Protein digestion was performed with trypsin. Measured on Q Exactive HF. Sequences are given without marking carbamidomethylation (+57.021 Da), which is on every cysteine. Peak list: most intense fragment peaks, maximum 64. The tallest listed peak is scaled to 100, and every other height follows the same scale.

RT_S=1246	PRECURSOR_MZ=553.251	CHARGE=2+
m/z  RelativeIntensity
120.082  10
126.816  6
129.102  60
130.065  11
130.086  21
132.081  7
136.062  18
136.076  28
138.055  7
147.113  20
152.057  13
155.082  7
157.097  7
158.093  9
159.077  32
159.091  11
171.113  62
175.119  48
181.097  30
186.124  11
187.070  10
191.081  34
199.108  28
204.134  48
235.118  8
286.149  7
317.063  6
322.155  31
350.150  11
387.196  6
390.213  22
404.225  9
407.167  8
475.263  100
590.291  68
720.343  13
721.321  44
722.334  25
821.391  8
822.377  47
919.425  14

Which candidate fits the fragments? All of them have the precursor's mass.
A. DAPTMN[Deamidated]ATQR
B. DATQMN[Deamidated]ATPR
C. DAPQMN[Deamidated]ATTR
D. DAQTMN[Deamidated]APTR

A fits best.

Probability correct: 0.99
Explained peaks:
| m/z | ion |
|---|---|
| 158.09 | y1-NH3 |
| 159.08 | a2 |
| 171.11 | internal PT-CO |
| 175.12 | y1 |
| 181.10 | internal PT-H2O |
| 187.07 | b2 |
| 199.11 | internal PT |
| 286.15 | y2-NH3 |
| 387.20 | y3-NH3 |
| 404.23 | y3 |
| 475.26 | y4 |
| 590.29 | y5 |
| 721.32 | y6 |
| 822.38 | y7 |
| 919.43 | y8 |